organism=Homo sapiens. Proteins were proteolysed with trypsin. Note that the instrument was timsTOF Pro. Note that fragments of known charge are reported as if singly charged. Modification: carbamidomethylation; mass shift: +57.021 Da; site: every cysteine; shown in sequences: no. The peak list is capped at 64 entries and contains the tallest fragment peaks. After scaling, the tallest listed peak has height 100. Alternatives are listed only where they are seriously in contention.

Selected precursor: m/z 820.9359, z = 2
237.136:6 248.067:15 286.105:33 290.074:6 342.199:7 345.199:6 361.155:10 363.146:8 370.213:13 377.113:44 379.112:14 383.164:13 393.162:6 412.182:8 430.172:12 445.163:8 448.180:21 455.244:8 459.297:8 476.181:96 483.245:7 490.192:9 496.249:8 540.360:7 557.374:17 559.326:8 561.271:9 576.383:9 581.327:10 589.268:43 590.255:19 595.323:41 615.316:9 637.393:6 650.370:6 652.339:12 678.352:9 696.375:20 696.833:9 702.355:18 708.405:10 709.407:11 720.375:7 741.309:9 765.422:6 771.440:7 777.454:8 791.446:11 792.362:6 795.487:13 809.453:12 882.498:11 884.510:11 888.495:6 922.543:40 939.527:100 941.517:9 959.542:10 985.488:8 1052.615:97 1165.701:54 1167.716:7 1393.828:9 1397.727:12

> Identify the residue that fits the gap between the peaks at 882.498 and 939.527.
A difference of 57.029 is observed; it matches glycine (G), residue mass 57.021.

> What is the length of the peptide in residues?
The peptide has 15 residues.

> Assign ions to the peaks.
557.374  y5
795.487  y7
882.498  y8
939.527  y9
1052.615  y10
1165.701  y11
1393.828  y13
248.067  b2
377.113  b3
476.181  b4
589.268  b5
702.355  b6
1397.727  b13
777.454  y7-H2O
561.271  a5
237.136  int. HV

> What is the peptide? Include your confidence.
SCEVIIGSTHVLTPK (99%)

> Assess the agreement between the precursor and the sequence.
Theoretical m/z = 820.9374, thus error = -1.9 ppm.

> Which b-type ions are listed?
b2, b3, b4, b5, b6 and b13.

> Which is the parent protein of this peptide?
Syntaxin-binding protein 3 (STXBP3, O00186), residues 556 to 570.